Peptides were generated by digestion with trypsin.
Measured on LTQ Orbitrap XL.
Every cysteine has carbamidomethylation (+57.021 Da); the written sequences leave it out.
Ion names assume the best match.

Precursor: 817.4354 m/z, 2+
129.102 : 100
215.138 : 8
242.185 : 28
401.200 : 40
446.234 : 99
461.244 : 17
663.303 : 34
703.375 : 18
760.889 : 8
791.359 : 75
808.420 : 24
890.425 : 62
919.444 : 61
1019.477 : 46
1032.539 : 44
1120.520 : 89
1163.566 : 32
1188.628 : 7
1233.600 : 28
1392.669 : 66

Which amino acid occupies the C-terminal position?
Arginine (R)

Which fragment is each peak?
- y4, 446.234
- y7, 703.375
- y9, 919.444
- y10, 1032.539
- y11, 1163.566
- y13, 1392.669
- y14^2, 760.889
- b2, 242.185
- b11, 1188.628
- parent-H2O^2, 808.420

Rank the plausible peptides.
IKTQMLTDSAVPSSR (confident)
Probably mixed in: LTGELTEVQSDGQTR, charge 2, m/z 817.40; its peaks: b2 215.138, b4 401.200, y4 461.244, y6 663.303, y7 791.359, y8 890.425, y9 1019.477, y10 1120.520, y11 1233.600